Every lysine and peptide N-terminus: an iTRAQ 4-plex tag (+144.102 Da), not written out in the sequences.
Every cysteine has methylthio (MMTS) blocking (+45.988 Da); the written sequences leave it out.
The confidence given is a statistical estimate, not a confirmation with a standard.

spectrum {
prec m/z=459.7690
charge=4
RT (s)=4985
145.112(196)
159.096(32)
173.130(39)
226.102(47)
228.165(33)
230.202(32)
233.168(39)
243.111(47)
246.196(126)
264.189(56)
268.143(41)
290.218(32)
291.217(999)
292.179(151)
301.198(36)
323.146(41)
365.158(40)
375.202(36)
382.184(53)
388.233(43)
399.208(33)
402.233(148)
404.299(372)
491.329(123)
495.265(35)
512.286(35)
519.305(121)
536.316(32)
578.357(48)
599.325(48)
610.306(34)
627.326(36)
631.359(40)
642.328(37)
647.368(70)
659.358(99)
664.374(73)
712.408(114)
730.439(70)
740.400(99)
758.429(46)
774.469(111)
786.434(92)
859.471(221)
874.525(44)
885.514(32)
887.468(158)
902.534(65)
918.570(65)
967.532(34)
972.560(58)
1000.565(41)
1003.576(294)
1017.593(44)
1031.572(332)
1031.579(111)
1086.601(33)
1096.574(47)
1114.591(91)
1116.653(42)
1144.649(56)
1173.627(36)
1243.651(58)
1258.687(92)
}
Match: FLNQRVEINSSIK (99%)
Modified residues: only the fixed ones | Molecular formula: C76[13C]6H138N22[15N]2O23 | Calculated mass: 1835.0509 Da | Precursor error: -2.2 ppm | Matched intensity: 48% | Bond coverage: 11 of 12 | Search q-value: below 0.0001 | Order taken from the database: L2-N3
Ions assigned: [(291.217, "y1"), (404.299, "y2"), (1003.576, "a7"), (292.179, "b1"), (402.233, "b5^2"), (491.329, "y3"), (519.305, "b3"), (1031.579, "b7"), (786.434, "b5-NH3"), (1258.687, "b9"), (664.374, "b10-H2O^2"), (647.368, "b4"), (902.534, "b6"), (1144.649, "b8"), (578.357, "y4"), (399.208, "int NQR"), (885.514, "b6-NH3")]

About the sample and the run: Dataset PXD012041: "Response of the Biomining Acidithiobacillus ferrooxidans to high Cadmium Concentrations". Derived from Acidithiobacillus ferrooxidans ATCC 53993. Recorded for this sample: strain: ATCC 53993; material: cells; itraq mix: control (114), adapted to 100 mM CdSO4 (115), 60 min shock in 75 mM CdSO4 (116). Digestion protease: trypsin. The spectra were recorded on TripleTOF 5600.